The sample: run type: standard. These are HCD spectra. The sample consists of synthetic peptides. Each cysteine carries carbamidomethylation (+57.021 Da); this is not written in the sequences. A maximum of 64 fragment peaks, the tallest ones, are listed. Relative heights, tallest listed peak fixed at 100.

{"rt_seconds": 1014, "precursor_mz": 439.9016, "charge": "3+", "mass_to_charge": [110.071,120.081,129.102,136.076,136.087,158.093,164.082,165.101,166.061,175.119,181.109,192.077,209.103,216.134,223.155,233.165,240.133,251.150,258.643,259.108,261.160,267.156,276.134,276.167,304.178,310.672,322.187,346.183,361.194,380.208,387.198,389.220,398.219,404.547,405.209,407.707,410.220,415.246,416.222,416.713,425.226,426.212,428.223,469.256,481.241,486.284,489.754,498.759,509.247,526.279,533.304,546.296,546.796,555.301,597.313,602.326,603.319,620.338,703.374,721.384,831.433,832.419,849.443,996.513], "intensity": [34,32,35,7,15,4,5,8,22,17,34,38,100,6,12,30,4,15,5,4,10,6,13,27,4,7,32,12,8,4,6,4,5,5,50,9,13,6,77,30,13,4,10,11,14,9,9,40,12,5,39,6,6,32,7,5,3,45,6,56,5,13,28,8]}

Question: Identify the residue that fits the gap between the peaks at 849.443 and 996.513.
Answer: The gap amounts to 147.070; the matching residue is phenylalanine (F) at residue mass 147.068.

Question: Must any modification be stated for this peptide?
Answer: No, none.

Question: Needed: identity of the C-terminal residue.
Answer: The residue is arginine (R).

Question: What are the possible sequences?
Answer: AHLFQTSKETR [99%]

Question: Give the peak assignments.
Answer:
  175.119 y1
  276.167 y2
  405.209 y3
  533.304 y4
  267.156 y4++
  620.338 y5
  310.672 y5++
  721.384 y6
  361.194 y6++
  849.443 y7
  425.226 y7++
  996.513 y8
  498.759 y8++
  555.301 y9++
  209.103 b2
  322.187 b3
  469.256 b4
  597.313 b5
  158.093 y1-NH3
  387.198 y3-H2O
  258.643 y4-NH3++
  602.326 y5-H2O
  703.374 y6-H2O
  831.433 y7-H2O
  832.419 y7-NH3
  416.222 y7-H2O++
  416.713 y7-NH3++
  489.754 y8-H2O++
  546.296 y9-H2O++
  304.178 b3-H2O
  181.109 a2
  216.134 internal-SK
  223.155 internal-HL-CO
  233.165 internal-LF-CO
  251.150 internal-HL
  261.160 internal-LF
  276.134 internal-FQ
  389.220 internal-LFQ
  398.219 internal-HLF
  526.279 internal-HLFQ
  110.071 immonium H
  120.081 immonium F
  546.796 y9-H2O++ isotope

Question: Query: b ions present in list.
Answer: b2, b3, b4 and b5.